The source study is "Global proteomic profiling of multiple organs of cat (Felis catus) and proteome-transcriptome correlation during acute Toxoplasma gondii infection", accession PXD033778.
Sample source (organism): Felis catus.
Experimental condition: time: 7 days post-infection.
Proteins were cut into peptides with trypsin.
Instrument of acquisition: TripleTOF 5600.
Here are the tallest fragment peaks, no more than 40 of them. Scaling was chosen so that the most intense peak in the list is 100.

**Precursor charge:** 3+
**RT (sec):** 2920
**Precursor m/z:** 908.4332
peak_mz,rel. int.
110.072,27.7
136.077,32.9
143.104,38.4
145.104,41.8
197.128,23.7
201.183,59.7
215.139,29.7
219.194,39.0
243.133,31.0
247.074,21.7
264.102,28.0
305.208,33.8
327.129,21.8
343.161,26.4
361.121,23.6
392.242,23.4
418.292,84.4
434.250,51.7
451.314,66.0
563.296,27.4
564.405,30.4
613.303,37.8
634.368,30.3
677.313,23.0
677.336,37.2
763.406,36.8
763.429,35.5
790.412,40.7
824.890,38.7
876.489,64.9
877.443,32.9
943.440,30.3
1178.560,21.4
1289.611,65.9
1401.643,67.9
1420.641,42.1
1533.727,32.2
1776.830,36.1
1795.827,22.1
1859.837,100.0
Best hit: [iTRAQ8plex]-EENLSM[Oxidation]HQMLDQTLLELNNM
Certainty: almost certain
Close rivals: n/a
PTMs: an iTRAQ 8-plex tag on the N-terminus and oxidation on M6 | Formula: C106[13C]7H187N30[15N]O40S3 | Calculated mass: 2722.2919 Da | Matched intensity: 39% | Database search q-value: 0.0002 | Protein: Tropomyosin 1 (TPM1, A0ABI7YX75) | Organism: Felis catus | Observed mass: 2722.278 Da | Stretches of unproven order: M6-Q8, T13-N18, N19-M20
Fragment assignments:
110.072 → imm. H
247.074 → y2-NH3+
264.102 → y2+
361.121 → y3-NH3+
434.250 → b1+
563.296 → b2+
677.336 → b3+
790.412 → b4+
824.890 → b11++
877.443 → b5+
1289.611 → b8+
1420.641 → b9+
1533.727 → b10+
1776.830 → b12+
1859.837 → b13-H2O+